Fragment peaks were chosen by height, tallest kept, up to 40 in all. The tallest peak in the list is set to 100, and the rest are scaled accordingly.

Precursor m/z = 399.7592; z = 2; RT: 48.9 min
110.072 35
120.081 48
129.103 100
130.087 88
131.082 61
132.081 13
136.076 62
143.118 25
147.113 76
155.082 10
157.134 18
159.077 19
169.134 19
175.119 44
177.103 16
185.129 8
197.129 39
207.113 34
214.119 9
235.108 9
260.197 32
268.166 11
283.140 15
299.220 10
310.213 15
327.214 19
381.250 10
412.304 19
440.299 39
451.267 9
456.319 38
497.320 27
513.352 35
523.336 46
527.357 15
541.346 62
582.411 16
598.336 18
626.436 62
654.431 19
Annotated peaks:
| m/z | ion |
|---|---|
| 147.113 | y1 +K |
| 260.197 | y2 +I |
| 456.319 | y4 +PV |
| 527.357 | y5 +A |
| 159.077 | b2 +SA |
| 129.103 | y1-H2O |
| 130.087 | y1-NH3 |
| 131.082 | a2 |
| 268.166 | int(APV) |
| 310.213 | int(PVI) |
| 381.250 | int(LAPV) |
Suggested sequence: SALAPVIK
Confidence: secure
Modifications: none; Molecular formula: C37H67N9O10; Monoisotopic mass: 797.5011 Da; Intensity explained: 37%; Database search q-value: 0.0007; Order not fixed by the main ion series: S1-A2, P5-V6

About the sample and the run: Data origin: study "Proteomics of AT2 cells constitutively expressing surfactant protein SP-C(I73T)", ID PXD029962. Sample species: Mus musculus. Proteins were subjected to digestion with trypsin. Which instrument and fragmentation? Q Exactive HF and HCD.